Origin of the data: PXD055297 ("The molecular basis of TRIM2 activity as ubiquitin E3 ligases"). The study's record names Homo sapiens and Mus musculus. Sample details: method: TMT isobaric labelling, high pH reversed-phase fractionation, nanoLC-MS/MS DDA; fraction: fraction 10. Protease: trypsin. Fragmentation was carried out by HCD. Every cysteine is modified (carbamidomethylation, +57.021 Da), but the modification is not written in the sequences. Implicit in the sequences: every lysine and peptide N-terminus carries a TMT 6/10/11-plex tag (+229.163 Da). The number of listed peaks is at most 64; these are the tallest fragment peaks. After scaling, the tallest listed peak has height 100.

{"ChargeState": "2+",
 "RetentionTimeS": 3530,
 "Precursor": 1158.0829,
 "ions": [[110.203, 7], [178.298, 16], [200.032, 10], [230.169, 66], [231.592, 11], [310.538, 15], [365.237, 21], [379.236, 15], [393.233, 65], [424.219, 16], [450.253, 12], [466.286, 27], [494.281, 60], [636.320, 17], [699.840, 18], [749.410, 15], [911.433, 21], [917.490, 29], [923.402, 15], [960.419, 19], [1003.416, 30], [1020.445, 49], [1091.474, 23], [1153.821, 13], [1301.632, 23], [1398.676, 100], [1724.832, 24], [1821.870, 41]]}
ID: YTPPTQPPIAPPYQEACR
ID confidence: 90%
Other possibilities: nothing close
Formula: C102[13C]4H160N25[15N]O30S
Precursor error: -4.6 ppm
Explained intensity: 81%
Cleavages seen: 8 of 17
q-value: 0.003
Protein: tRNA (cytidine(32)/guanosine(34)-2'-O)-methyltransferase (Ftsj1, Q8CBC7)
Position in protein: 262-279
Protein's organism: Mus musculus
Precursor neutral mass: 2314.151 Da
Residues whose order the peaks leave open: P4-Q6, P8-I9, P12-R18
What each peak is:
y12 1398.68
cleaved tag 230.17
b1 393.23
b2 494.28
y8 1020.45
y16 1821.87
y8-NH3 1003.42
b6 917.49
a2 466.29
y15 1724.83
y9 1091.47
y11 1301.63
a1 365.24
y16++ 911.43
y12++ 699.84
PPTQ internal 424.22
y7 923.40